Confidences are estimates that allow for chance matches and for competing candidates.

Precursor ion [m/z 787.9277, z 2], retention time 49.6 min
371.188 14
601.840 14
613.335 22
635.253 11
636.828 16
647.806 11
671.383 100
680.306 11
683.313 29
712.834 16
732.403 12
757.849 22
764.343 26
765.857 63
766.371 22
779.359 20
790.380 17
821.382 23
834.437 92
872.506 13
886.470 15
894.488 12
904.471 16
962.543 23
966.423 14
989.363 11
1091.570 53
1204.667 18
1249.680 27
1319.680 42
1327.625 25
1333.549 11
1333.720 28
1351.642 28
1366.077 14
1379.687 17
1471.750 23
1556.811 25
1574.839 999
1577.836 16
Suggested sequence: LQELEKYPGIQTR
Conf.: 0.99
Could also be: n/a
PTMs: none
Elemental formula: C70H115N19O22
Monoisotopic mass: 1573.8464 Da
Cleavages seen: 6 of 12
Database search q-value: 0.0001
Organism: Homo sapiens
Observed mass: 1573.841 Da
Order not shown by the fragments: L1-Q2, P8-R13
Marked peaks: 1574.839 [prec]; 671.383 [y6]; 834.437 [y7]; 1091.570 [y9]; 1333.720 [y11]; 962.543 [y8]; 1204.667 [y10]; 904.471 [b7]; 886.470 [b7-H2O]; 371.188 [b3]

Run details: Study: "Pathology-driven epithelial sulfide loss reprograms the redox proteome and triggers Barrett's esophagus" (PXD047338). Biological source: Homo sapiens. Experimental condition: material: esophageal biopsy. Digestion protease: trypsin. Instrument for these spectra: timsTOF Pro 2.